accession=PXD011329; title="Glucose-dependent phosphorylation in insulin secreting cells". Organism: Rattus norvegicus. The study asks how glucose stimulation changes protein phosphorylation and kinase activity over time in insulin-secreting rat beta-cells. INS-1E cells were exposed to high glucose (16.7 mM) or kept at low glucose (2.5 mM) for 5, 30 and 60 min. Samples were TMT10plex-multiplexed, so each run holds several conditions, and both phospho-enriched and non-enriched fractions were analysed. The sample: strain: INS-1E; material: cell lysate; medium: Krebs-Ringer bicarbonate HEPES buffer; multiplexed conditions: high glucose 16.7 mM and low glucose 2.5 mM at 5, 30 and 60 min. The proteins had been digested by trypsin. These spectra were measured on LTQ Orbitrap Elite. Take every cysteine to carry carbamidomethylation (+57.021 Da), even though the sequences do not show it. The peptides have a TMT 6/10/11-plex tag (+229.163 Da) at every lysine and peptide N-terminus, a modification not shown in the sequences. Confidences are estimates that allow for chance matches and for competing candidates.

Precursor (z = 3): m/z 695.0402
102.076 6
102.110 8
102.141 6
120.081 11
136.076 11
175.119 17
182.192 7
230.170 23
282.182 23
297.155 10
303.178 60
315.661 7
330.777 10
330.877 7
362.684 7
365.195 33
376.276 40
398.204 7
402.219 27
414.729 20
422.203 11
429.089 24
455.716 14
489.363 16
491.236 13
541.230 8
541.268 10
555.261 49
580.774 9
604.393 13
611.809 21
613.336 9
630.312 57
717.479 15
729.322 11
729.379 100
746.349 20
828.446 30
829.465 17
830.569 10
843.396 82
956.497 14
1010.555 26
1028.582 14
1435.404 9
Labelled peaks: {"175.119": "y1 +R", "303.178": "y2 +Q", "746.349": "y7", "843.396": "y8 +P", "422.203": "y8 2+", "402.219": "b2 +GD", "630.312": "b4 +PM", "729.379": "b5 +V", "828.446": "b6 +V", "729.322": "y7-NH3", "1010.555": "b8-H2O", "297.155": "int. PGAA", "230.170": "intact tag"}
Rank 1: GDPMVVLSVIPGAAEDQR 99%
PTMs: only the fixed ones
Formula: C87[13C]4H152N23[15N]O29S
Theoretical neutral mass: 2082.0982 Da
Explained intensity: 50%
Bonds covered: 8 of 17
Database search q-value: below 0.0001
Residues the ladder does not order: G1-D2, P3-M4, L7-I10, G12-D16